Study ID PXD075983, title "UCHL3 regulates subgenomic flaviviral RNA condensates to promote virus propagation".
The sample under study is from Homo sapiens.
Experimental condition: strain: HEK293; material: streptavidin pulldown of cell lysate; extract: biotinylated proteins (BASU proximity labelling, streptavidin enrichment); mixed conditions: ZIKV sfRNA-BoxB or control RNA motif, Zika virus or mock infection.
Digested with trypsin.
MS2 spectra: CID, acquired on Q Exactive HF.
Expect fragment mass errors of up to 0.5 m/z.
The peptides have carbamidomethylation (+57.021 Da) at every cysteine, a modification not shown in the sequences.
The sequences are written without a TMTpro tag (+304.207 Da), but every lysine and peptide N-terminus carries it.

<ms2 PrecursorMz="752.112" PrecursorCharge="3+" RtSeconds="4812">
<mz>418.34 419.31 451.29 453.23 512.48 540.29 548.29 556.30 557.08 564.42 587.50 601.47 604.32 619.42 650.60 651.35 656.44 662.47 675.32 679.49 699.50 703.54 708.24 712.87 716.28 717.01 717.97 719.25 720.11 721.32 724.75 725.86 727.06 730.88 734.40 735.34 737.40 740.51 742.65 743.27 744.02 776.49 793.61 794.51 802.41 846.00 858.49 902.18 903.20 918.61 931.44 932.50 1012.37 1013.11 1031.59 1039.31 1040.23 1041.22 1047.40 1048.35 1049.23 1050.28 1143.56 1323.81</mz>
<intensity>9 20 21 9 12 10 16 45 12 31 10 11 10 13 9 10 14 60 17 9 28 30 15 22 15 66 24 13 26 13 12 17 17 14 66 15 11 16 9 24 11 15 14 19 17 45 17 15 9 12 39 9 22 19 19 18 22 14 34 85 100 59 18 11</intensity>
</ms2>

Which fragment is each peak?
451.29 = y1, 564.42 = y2, 679.49 = y3, 556.30 = y4^2, 1323.81 = y6, 662.47 = y6^2, 727.06 = y7^2, 776.49 = y8^2, 918.61 = y11^2, 419.31 = b1, 604.32 = b3, 703.54 = b4, 802.41 = b5, 931.44 = b6, 1143.56 = b8, 846.00 = b10^2, 932.50 = b6+i

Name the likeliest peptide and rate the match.
NGQVVEPDKDLK
How sure: near certain